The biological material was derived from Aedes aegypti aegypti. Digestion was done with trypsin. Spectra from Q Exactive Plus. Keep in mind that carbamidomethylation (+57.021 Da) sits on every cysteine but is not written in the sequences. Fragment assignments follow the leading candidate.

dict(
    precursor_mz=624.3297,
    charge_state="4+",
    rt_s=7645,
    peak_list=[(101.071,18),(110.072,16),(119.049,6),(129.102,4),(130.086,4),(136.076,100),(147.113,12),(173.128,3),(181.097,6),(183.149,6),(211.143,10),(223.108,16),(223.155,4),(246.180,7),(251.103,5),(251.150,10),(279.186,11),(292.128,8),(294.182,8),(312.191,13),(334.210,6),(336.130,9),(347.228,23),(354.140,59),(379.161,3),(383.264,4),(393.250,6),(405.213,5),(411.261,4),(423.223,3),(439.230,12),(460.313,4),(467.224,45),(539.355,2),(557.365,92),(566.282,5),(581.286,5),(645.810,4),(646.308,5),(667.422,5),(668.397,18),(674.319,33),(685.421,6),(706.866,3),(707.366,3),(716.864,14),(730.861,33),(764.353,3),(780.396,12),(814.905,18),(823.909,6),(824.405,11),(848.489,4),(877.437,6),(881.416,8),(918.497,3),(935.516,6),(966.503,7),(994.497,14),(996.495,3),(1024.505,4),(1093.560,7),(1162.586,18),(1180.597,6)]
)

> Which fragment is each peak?
y1: 147.113
y2: 246.180
y3: 347.228
y4: 460.313
y5: 557.365
y5++: 279.186
y6: 685.421
y7: 848.489
y8: 935.516
b3: 354.140
b4: 467.224
b7: 764.353
b8: 877.437
b9: 1024.505
b10++: 581.286
b11++: 645.810
b12++: 674.319
b13++: 730.861
b14++: 780.396
b15++: 823.909
y1-H2O: 129.102
y1-NH3: 130.086
y5-H2O: 539.355
y6-NH3: 668.397
y6-H2O++: 334.210
y8-NH3: 918.497
b3-H2O: 336.130
b15-H2O++: 814.905
a4: 439.230
internal-LP-CO: 183.149
internal-LP: 211.143
internal-SY-CO: 223.108
internal-HL-CO: 223.155
internal-SY: 251.103
internal-HL: 251.150
internal-YQ: 292.128
internal-PIT-H2O: 294.182
internal-PIT: 312.191
internal-SYQ: 379.161
internal-PITV: 411.261
immonium Q: 101.071
immonium H: 110.072
immonium Y: 136.076
b11++ M+1: 646.308
b15++ M+1: 824.405

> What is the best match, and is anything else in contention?
SEHLPEAIFHEGIVSYQPITVK, probability 99%

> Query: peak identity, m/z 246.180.
m/z 246.180 is assigned as y2, that is, the last 2 residues (VK), charge 1+.

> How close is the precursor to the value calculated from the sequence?
The mass error is -0.3 ppm, as the calculated m/z is 624.3299.